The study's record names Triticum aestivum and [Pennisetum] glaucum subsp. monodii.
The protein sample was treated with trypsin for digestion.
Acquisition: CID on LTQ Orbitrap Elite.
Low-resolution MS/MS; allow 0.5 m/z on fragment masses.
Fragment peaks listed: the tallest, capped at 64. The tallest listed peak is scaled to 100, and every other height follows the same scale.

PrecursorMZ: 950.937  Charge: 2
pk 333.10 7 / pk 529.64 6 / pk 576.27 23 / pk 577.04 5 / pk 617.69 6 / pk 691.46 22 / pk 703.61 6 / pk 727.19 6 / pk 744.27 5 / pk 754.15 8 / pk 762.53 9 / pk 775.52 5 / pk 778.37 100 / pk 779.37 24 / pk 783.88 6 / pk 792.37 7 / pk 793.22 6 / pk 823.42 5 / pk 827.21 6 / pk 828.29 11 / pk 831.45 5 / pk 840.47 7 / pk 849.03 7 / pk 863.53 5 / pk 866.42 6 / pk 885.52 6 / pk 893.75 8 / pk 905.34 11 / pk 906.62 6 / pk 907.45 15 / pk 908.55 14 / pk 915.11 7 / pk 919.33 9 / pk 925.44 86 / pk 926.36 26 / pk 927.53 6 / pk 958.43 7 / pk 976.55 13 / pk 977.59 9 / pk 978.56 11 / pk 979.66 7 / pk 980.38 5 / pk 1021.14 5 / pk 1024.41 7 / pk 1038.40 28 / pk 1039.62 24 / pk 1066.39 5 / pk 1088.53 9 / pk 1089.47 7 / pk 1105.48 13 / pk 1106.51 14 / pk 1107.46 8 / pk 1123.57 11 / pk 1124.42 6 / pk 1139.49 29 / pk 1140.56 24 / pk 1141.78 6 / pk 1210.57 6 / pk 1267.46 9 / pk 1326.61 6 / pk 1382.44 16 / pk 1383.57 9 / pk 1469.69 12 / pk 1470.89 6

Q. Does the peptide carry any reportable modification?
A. No modification to report.

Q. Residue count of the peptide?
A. It contains 17 residues.

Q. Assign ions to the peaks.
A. y3 = 333.10 | y5 = 576.27 | y6 = 691.46 | b7-H2O = 744.27 | b7 = 762.53 | y7 = 778.37 | y7 M+1 = 779.37 | y14++ = 792.37 | y15++ = 849.03 | b8 = 863.53 | y8-H2O = 907.45 | y8 = 925.44 | y8 M+1 = 926.36 | b9-H2O = 958.43 | b9 = 976.55 | b9 M+1 = 977.59 | y9 = 1038.40 | b10-H2O = 1105.48 | b10-NH3 = 1106.51 | b10-NH3 M+1 = 1107.46 | b10 = 1123.57 | b10 M+1 = 1124.42 | y10 = 1139.49 | y10 M+1 = 1140.56 | b11 = 1210.57 | y11 = 1267.46 | y12 = 1382.44 | y12 M+1 = 1383.57 | y13 = 1469.69 | y13 M+1 = 1470.89

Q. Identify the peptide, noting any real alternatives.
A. GFLNSDQTLFSDNEGTR (firm, 99%)

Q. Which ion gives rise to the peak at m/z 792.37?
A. The signal at m/z 792.37 is annotated y14++: the last 14 residues (NSDQTLFSDNEGTR), charge 2+.